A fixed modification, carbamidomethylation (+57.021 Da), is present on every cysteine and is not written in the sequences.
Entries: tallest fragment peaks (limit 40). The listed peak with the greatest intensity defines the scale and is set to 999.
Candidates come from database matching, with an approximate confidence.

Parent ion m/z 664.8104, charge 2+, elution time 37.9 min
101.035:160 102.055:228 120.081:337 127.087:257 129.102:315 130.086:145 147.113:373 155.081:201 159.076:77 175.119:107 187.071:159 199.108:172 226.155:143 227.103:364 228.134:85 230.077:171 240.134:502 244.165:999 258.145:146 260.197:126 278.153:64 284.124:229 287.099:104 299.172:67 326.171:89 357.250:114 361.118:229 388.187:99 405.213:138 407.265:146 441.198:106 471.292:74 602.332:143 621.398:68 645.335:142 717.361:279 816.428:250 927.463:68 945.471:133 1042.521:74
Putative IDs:
1) (carb)-GEGPEVDMNLPK [0.99]
Modified residues: carbamylation on the N-terminus
Chemical formula: C55H89N15O21S
Intensity explained: 75%
Backbone bonds with an ion: 11 of 11
Measured neutral mass: 1327.606 Da
Order not shown by the fragments: none
Ion assignments:
101.04	b1
102.06	immonium E
127.09	GP-CO internal
129.10	y1-H2O
130.09	y1-NH3
147.11	y1
155.08	GP internal
159.08	EG-CO internal
187.07	EG internal
199.11	PE-CO internal
226.16	y2-H2O
227.10	PE internal
228.13	NL internal
230.08	b2
244.17	y2
284.12	EGP internal
287.10	b3
326.17	PEV internal
357.25	y3
361.12	DMN internal
441.20	PEVD internal
471.29	y4
602.33	y5
717.36	y6
816.43	y7
927.46	y8-H2O
945.47	y8
1042.52	y9

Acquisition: Sample origin: Homo sapiens. Sample conditions: clinical group: histologically normal; time: adult; material: monocytes; extract: basic reversed-phase peptide fractionation; method: basic reversed-phase fractionation, LTQ Orbitrap Velos; fraction: 23. The proteins underwent trypsin digestion. Precursors were fragmented using HCD.